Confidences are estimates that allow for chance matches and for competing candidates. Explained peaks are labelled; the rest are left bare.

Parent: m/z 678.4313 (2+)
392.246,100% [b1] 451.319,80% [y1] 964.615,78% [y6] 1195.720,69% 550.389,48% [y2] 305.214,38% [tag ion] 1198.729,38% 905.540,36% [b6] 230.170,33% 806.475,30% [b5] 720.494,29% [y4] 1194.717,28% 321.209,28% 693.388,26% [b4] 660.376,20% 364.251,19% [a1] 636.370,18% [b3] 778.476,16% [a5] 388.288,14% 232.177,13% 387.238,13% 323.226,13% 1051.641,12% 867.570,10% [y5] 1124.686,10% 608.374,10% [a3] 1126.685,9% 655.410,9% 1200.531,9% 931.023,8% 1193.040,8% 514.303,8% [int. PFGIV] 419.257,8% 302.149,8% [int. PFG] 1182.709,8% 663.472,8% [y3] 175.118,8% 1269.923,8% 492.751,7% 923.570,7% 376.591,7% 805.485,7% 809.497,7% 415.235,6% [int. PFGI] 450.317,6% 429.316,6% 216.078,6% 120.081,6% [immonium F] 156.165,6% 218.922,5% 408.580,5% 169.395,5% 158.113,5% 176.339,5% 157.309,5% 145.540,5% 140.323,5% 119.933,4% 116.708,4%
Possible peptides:
  (+304.21)-SPFGIVK(+304.21), 99%
Modified residues: a TMTpro tag on the N-terminus and a TMTpro tag on K7
Chemical formula: C52[13C]14H108N10[15N]4O15
Theoretical neutral mass: 1354.8470 Da
Precursor mass error: +0.8 ppm
Intensity explained: 55%

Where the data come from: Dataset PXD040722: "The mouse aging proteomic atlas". This one is from Mus musculus. Experimental condition: strain: C57BL/6J; genotype: wild type; mixed in run: ages 6, 15, 24 and 30 months. Proteolysis was carried out with trypsin. The mass spectrometer used for acquisition was Orbitrap Fusion Lumos.